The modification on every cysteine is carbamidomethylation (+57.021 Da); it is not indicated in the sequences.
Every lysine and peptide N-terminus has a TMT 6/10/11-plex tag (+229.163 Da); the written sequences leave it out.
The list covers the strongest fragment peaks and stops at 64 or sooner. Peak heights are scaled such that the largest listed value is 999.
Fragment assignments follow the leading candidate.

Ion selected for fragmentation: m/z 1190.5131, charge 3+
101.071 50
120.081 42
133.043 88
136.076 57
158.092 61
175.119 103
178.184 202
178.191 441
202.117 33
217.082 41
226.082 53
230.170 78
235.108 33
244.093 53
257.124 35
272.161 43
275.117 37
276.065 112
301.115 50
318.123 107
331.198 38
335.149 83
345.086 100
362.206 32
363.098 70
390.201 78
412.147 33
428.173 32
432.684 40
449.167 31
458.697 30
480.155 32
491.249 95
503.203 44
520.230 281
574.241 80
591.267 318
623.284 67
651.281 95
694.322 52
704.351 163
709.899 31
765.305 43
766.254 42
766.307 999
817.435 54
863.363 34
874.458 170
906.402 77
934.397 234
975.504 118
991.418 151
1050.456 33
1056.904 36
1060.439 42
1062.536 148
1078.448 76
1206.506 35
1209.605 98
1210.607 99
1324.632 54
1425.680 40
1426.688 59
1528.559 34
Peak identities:
175.119	y1+
335.149	y2+
520.230	y4+
591.267	y5+
704.351	y6+
817.435	y7+
874.458	y8+
975.504	y9+
1062.536	y10+
1209.605	y11+
1324.632	y12+
1425.680	y13+
390.201	b1+
491.249	b2+
651.281	b3+
766.307	b4+
863.363	b5+
934.397	b6+
991.418	b7+
1078.448	b8+
1206.506	b9+
158.092	y1-NH3+
318.123	y2-NH3+
503.203	y4-NH3+
574.241	y5-NH3+
1060.439	b8-H2O+
362.206	a1+
623.284	a3+
906.402	a6+
1050.456	a8+
217.082	int(TD)
226.082	int(NE-H2O)
235.108	int(FS)
244.093	int(NE)
257.124	int(AGQ)
272.161	int(TGL)
276.065	int(CD)
301.115	int(NEG)
345.086	int(CDS-H2O)
363.098	int(CDS)
101.071	imm(Q)
120.081	imm(F)
133.043	imm(C(cam))
136.076	imm(Y)
230.170	intact tag
1210.607	y11+ 13C
1426.688	y13+ 13C
Best candidate: CTCDPAGSQNEGICDSYTDFSTGLIAGQCR
Confidence in the match: very strong
Alternative assignments: nothing close
Molecular formula: C141[13C]4H226N41[15N]O55S4
Calculated monoisotopic mass: 3568.5166 Da
Explained intensity: 81%
Backbone bonds with an ion: 21 of 29
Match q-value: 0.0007
From protein: Laminin subunit beta-1 (LAMB1, P07942)
Position in protein: 398-427
Taxon: Homo sapiens
Order not shown by the fragments: N10-Y17, G27-Q28

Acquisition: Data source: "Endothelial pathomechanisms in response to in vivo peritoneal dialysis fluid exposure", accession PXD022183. Sample source (organism): Homo sapiens. The peptides come from proteins digested with trypsin. Spectra from Q Exactive, fragmentation method HCD.